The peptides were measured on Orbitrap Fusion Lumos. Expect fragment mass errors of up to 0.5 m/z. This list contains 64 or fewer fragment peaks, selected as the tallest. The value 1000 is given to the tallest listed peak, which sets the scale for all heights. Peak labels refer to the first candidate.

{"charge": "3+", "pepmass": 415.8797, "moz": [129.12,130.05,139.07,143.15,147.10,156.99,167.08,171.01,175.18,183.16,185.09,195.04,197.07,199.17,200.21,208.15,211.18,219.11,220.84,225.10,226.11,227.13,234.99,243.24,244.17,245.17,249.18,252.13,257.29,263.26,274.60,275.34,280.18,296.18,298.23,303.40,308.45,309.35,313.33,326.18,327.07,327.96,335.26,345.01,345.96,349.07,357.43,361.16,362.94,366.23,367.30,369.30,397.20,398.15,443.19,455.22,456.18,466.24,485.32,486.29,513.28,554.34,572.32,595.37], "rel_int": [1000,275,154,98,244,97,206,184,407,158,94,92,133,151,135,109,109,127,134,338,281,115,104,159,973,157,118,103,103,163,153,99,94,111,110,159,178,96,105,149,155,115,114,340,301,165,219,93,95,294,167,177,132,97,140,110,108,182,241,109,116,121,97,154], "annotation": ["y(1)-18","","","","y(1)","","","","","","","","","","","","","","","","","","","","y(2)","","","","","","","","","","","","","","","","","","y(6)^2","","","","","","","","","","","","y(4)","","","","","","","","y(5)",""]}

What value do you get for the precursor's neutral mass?
A neutral mass of 1244.617 Da follows from (m/z − 1.00728) × 3.

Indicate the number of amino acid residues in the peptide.
The peptide has 11 residues.

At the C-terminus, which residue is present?
K = lysine.

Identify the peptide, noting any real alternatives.
AKPLS[+79.9663]PEAQPK
Estimated confidence: 98%

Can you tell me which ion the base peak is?
m/z 129.12 is y(1)-18: the last residue (K), charge 1+ after loss of water.

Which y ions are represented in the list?
y1, y2, y4, y5 and y6.

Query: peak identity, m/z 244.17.
The peak at m/z 244.17 is assigned to y(2), which represents the last 2 residues (PK), charge 1+.

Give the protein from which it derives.
RNA-binding protein 33 (Rbm33, Q9CXK9), residues 812 to 822.